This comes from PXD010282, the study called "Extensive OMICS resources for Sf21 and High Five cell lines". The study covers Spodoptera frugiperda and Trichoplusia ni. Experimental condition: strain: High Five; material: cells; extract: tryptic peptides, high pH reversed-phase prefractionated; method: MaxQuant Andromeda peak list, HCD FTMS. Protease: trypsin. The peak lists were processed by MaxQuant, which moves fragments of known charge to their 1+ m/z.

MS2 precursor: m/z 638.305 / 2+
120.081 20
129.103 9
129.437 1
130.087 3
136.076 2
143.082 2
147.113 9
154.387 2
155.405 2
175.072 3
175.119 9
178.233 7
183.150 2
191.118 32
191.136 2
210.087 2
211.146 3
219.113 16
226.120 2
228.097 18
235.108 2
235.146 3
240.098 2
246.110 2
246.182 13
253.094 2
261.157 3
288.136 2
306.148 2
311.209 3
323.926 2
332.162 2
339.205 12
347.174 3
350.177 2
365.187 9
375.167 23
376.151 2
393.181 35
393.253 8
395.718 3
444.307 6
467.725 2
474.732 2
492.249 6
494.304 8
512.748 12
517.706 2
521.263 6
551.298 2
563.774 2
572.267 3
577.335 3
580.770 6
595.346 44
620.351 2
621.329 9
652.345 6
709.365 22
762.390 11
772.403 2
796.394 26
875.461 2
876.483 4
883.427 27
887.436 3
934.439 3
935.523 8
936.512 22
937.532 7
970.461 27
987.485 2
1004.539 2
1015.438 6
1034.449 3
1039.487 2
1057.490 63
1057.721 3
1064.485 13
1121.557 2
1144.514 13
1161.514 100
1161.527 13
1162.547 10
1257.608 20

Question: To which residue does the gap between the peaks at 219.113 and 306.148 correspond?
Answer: Difference 87.035, in line with serine (S) (residue mass 87.032).

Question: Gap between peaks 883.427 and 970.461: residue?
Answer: Observed 87.034, residue mass 87.032, matched to serine (S).

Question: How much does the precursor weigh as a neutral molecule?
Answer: Neutral mass = 2 × (m/z − 1.00728) = 1274.595 Da.

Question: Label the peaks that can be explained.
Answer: y1 175.119 | y4 551.298 | y5 652.345 | y6 709.365 | y7 796.394 | y8 883.427 | y9 970.461 | y10 1057.490 | b2 219.113 | b3 306.148 | b4 393.181 | y10-H2O 1039.487 | b3-H2O 288.136 | b4-H2O 375.167 | a2 191.118 | internal SGT-H2O 228.097 | internal SGT 246.110 | imm(F) 120.081 | imm(Y) 136.076

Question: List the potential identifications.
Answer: AFSSSSGTYNVR
Confidence in the match: confident

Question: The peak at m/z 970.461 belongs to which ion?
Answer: m/z 970.461 represents y9, namely the last 9 residues (SSSGTYNVR), charge 1+.

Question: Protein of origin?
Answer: protein-tyrosine-phosphatase (LOC118269175, A0A9R0D4L4, Spodoptera frugiperda), residues 9 to 20 (not unique: other genes encoding it, 1).